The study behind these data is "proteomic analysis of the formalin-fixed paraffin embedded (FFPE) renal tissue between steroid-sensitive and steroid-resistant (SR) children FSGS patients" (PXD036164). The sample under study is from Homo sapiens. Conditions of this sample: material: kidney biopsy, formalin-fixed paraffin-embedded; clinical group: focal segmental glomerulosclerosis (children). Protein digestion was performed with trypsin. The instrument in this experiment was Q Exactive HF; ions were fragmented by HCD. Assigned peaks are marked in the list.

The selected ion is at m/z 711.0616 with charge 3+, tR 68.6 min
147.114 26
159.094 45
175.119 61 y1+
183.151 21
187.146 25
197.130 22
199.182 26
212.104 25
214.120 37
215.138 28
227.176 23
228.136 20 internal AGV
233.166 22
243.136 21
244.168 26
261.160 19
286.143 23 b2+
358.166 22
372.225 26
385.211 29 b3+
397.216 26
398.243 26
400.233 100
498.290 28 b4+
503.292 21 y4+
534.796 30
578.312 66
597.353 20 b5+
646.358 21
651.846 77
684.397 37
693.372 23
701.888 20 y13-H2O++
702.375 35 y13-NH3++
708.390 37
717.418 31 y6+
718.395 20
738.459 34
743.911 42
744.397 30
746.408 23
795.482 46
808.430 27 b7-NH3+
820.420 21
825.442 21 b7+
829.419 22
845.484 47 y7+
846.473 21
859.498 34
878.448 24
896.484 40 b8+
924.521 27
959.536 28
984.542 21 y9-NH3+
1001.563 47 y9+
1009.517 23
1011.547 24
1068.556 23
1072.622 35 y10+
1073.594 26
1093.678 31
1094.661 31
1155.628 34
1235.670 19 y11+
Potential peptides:
1. [Carbamidomethyl]-LDVLVNNAYAGVQTILNTR - leaning
2. LD[Carbamidomethyl]VLVNNAYAGVQTILNTR - doubtful
Localization is not certain.
From protein: Dehydrogenase/reductase SDR family member 1 (DHRS1, Q96LJ7); Position in protein: 86-104; Taxon: Homo sapiens